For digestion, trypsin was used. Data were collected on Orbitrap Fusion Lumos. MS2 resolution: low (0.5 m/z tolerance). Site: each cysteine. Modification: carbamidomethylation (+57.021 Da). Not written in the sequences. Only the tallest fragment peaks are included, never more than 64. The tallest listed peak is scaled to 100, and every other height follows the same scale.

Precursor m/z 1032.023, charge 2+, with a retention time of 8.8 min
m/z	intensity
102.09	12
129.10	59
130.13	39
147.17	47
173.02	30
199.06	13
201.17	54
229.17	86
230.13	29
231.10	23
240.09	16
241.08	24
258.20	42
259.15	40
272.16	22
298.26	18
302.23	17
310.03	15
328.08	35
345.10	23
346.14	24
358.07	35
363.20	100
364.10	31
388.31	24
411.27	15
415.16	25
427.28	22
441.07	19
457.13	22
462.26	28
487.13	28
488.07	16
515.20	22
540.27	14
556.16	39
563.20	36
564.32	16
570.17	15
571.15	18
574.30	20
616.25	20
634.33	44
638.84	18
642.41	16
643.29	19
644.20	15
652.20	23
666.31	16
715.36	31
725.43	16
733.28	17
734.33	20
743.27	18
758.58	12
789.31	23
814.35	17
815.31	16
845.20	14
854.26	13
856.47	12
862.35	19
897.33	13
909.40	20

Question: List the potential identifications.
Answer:
1. VEEESITKGDLEVATVSEK [99%]

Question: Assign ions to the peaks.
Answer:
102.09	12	?
129.10	59	y1-H2O
130.13	39	?
147.17	47	y1
173.02	30	?
199.06	13	?
201.17	54	a2
229.17	86	b2
230.13	29	?
231.10	23	?
240.09	16	?
241.08	24	?
258.20	42	?
259.15	40	?
272.16	22	?
298.26	18	?
302.23	17	?
310.03	15	?
328.08	35	?
345.10	23	?
346.14	24	y3-NH3
358.07	35	b3
363.20	100	y3
364.10	31	y3 isotope
388.31	24	?
411.27	15	?
415.16	25	?
427.28	22	?
441.07	19	?
457.13	22	?
462.26	28	y4
487.13	28	b4
488.07	16	?
515.20	22	?
540.27	14	?
556.16	39	b5-H2O
563.20	36	y5
564.32	16	y5 isotope
570.17	15	?
571.15	18	?
574.30	20	b5
616.25	20	?
634.33	44	y6
638.84	18	?
642.41	16	?
643.29	19	?
644.20	15	?
652.20	23	?
666.31	16	?
715.36	31	b13^2 or y7-H2O
725.43	16	?
733.28	17	y7
734.33	20	?
743.27	18	?
758.58	12	?
789.31	23	?
814.35	17	?
815.31	16	?
845.20	14	?
854.26	13	?
856.47	12	?
862.35	19	y8
897.33	13	?
909.40	20	?

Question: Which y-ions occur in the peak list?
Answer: y1, y3, y4, y5, y6, y7 and y8.

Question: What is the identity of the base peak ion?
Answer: m/z 363.20 is due to y3, that is, the last 3 residues (SEK), charge 1+.

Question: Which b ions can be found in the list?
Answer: b2, b3, b4 and b5.

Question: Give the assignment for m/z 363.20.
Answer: The ion at m/z 363.20 is y3, corresponding to the last 3 residues (SEK), charge 1+.